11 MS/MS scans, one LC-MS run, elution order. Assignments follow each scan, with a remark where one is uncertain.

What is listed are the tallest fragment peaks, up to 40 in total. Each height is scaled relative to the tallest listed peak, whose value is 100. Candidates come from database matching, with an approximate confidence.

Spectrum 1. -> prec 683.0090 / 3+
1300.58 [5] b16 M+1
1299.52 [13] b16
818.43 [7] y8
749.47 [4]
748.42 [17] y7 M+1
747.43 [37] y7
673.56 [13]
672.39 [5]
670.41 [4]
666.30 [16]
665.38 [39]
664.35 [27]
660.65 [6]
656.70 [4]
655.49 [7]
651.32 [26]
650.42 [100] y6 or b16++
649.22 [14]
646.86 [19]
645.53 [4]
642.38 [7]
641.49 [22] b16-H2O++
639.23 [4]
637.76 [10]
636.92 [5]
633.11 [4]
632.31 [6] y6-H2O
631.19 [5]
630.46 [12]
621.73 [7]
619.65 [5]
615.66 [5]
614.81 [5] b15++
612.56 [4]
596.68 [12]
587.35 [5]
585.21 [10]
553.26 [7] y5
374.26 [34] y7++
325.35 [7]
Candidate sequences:
1. RPNTGGAGGGGTSSAAPPPPPSR selected as M+1, 60%
2. another sequence or form, 40%
Measured neutral mass: 2046.005 Da (M+1 peak)

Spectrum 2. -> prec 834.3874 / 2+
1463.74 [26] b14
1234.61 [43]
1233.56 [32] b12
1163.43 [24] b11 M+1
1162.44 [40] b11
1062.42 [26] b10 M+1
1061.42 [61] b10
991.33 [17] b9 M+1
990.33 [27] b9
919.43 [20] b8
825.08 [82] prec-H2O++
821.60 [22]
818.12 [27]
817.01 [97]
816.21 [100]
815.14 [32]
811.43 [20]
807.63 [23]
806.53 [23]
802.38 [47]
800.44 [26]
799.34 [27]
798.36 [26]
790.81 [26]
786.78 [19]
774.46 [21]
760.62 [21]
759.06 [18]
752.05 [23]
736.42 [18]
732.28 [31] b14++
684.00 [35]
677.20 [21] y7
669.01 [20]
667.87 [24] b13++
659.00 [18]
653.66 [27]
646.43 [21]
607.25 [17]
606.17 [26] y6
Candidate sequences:
1. RIFGDQDSAATATEGQ selected as M+1, 99%
Molecular formula: C68H107N21O28
Measured neutral mass: 1666.760 Da (M+1 peak)

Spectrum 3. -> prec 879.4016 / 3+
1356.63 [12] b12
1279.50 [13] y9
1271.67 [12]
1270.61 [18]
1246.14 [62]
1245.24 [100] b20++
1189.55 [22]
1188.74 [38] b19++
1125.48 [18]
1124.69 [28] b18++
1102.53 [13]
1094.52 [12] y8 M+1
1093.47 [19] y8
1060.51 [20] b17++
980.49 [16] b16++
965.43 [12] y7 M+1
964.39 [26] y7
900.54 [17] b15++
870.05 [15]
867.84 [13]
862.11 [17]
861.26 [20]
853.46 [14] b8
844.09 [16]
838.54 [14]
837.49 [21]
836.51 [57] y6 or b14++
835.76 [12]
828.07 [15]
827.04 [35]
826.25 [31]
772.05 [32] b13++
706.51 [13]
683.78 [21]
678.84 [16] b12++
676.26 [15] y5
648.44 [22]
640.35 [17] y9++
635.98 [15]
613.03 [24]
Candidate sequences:
1. SQVVQHSSC(+57.02)LVMWEQC(+57.02)C(+57.02)QQLK selected as M+1, 99%
Molecular formula: C109H175N33O35S4
Measured neutral mass: 2635.183 Da (M+1 peak)

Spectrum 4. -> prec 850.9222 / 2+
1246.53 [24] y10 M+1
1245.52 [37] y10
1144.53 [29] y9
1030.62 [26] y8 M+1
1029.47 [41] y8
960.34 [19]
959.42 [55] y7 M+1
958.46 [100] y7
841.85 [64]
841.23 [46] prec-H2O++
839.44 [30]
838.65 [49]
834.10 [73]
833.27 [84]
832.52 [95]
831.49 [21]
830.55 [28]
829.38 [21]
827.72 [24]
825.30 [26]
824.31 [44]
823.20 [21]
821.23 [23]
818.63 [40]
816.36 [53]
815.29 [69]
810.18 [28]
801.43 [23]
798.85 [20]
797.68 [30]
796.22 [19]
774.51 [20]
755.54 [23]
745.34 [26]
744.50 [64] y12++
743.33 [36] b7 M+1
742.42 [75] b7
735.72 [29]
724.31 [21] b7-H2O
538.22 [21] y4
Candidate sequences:
1. VILETDAPYC(+57.02)YLSR selected as M+1, 99%
Molecular formula: C76H118N18O24S
Measured neutral mass: 1699.830 Da (M+1 peak)

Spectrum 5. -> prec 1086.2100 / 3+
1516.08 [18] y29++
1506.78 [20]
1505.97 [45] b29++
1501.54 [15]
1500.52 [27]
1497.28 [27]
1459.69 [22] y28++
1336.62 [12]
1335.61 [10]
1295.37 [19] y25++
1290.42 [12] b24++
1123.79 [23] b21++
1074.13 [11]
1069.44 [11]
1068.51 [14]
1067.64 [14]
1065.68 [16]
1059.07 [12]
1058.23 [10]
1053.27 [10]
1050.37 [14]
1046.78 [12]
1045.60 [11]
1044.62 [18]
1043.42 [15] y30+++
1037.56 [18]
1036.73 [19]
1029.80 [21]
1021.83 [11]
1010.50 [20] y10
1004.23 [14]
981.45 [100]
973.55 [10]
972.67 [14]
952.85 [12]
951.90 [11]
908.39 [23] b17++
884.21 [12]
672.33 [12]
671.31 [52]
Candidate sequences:
1. KPLSQIFSEFAGGTRPVEGEDGLYTGTGDVK selected as M+1, 90%
Molecular formula: C144H223N37O49
Measured neutral mass: 3255.608 Da (M+1 peak)

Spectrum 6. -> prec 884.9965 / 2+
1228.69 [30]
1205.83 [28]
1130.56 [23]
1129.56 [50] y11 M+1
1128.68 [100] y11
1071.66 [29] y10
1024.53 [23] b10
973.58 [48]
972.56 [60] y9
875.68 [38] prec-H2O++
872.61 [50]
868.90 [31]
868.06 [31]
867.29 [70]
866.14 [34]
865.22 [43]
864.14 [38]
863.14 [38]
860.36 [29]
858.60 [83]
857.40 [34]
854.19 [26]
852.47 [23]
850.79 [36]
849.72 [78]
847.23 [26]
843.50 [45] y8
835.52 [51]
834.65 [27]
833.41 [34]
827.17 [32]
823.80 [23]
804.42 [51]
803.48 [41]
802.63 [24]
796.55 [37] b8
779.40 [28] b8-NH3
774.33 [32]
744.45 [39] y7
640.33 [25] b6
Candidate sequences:
1. LNLEAVGVEVDQIGAIK selected as M+1, 90%
Molecular formula: C78H134N20O26
Measured neutral mass: 1767.978 Da (M+1 peak)

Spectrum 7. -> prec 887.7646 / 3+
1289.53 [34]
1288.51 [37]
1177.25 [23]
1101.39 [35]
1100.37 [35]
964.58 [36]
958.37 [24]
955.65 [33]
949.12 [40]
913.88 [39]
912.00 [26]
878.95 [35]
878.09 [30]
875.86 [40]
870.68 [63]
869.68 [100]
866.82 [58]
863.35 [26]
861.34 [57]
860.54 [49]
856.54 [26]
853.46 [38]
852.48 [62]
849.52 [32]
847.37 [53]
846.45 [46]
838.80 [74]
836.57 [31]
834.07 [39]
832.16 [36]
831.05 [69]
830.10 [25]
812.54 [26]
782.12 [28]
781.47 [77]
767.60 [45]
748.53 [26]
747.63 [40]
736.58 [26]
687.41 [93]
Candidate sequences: no confident match
Measured neutral mass: 2660.272 Da

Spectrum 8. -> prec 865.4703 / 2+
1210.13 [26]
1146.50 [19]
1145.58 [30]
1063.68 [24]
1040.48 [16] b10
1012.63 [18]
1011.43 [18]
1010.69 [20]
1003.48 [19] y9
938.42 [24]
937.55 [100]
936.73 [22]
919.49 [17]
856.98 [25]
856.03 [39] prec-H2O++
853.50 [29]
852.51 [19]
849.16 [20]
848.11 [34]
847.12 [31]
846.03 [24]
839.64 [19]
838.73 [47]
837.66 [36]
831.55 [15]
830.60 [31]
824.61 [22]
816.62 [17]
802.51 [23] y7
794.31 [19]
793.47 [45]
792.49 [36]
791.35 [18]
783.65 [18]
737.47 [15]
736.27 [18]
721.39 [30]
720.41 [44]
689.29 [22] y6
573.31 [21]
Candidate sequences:
1. ALVEAELSNIC(+57.02)AGILR selected as M+1, 50%
2. another sequence or form, 50%
Measured neutral mass: 1728.926 Da (M+1 peak)

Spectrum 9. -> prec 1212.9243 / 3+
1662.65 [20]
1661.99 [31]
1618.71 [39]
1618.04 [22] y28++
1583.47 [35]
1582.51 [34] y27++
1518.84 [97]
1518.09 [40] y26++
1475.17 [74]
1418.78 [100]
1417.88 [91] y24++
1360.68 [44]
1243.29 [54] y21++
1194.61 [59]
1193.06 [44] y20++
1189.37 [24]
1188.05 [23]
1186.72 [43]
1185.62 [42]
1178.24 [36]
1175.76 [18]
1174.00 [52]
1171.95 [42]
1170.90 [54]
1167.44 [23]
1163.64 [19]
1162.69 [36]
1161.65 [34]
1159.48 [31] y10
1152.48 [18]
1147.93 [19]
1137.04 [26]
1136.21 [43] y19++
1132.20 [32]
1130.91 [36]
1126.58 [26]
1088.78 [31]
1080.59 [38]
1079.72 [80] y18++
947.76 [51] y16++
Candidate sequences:
1. ELASAESLDSFTLIYTNILEHQPDC(+57.02)PSEVVEK selected as M+2, 60%
2. ELASAESLDSFTLIYTN(+0.98)ILEHQPDC(+57.02)PSEVVEK selected as M+1, 20%
3. ELASAESLDSFTLIYTNILEHQ(+0.98)PDC(+57.02)PSEVVEK selected as M+1, 5%
Measured neutral mass: 3635.751 Da (M+2 peak)

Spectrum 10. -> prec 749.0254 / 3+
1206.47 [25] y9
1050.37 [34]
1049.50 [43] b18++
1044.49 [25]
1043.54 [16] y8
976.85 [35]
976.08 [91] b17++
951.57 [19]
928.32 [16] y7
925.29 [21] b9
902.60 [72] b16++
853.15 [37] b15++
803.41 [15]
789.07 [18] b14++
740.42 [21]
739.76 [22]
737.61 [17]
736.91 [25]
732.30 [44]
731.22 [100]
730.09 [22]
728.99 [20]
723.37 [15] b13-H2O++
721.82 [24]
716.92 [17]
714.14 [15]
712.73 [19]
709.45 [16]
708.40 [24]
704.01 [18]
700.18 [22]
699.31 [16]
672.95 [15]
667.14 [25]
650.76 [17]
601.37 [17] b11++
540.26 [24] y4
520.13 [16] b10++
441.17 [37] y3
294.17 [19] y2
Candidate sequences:
1. HDEAGVSNDLYDFLQVFFK selected as M+1, 99%
Molecular formula: C104H146N24O32
Measured neutral mass: 2244.054 Da (M+1 peak)

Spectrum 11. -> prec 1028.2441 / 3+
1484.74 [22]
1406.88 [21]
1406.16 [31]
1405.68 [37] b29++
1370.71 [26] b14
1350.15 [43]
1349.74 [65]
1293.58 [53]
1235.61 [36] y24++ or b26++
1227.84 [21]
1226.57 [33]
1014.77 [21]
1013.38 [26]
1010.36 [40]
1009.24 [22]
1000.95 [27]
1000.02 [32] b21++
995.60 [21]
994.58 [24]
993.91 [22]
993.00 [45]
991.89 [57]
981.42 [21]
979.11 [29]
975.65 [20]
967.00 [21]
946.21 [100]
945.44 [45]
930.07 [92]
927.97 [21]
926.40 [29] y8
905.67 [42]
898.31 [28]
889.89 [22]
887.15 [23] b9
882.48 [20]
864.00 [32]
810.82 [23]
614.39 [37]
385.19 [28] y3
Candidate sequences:
1. AAAAEPTFQSVALILGSTGIVGTSLLDILPR selected as M+1, 30%
2. TGIILRC(+57.02)VSQVFMGVSFVLFIVGAVKNK, 25%
3. another sequence or form, 45%
Measured neutral mass: 3081.710 Da (M+1 peak)

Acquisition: The peptides result from digestion with trypsin. Fragmentation was done with CID. Fragment tolerance: 0.5 m/z.